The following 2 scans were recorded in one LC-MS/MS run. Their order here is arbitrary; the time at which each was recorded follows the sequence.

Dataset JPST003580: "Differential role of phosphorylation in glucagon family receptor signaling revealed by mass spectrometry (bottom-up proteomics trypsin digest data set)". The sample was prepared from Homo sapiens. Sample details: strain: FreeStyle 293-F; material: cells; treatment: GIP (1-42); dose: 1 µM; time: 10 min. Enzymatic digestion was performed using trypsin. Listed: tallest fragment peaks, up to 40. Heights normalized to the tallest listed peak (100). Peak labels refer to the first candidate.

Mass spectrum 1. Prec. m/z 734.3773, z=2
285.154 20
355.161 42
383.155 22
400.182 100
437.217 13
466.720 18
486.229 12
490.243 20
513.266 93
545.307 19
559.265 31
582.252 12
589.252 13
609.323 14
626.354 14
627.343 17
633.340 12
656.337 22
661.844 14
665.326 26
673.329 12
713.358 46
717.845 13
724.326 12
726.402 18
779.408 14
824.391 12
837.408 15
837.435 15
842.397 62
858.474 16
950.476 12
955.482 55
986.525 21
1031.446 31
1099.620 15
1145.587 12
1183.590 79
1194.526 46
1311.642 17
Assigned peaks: {"656.337": "y6", "713.358": "y7 +G", "842.397": "y8 +E", "955.482": "y9 +I", "1183.590": "y11 +DL", "1311.642": "y12 +Q", "285.154": "b2 +[Carbamidomethyl]-VQ", "400.182": "b3 +D", "513.266": "b4 +L", "626.354": "b5 +I", "824.391": "y8-H2O", "383.155": "b3-NH3", "609.323": "b5-NH3", "466.720": "b8-NH3 2+", "1145.587": "b10-H2O"}
Hits:
#1 [Carbamidomethyl]-VQDLIEGHLTASQ, probability 0.85
#2 something else, probability 0.15
Recorded at 42.1 min

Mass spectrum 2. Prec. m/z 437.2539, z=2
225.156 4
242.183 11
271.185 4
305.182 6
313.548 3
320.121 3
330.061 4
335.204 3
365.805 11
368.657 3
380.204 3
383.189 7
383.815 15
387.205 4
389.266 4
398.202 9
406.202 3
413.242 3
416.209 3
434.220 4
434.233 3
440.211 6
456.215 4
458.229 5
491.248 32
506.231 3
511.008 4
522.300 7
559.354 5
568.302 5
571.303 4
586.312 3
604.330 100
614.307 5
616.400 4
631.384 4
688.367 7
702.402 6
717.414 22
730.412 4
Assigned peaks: {"305.182": "y3 +TGK", "434.220": "y4 +E", "491.248": "y5 +G", "604.330": "y6 +L", "717.414": "y7 +L", "413.242": "internal LLGE"}
Hits:
#1 [Carbamidomethyl]-VLLGETGK, probability 0.85
#2 something else, probability 0.15
Recorded at 26.5 min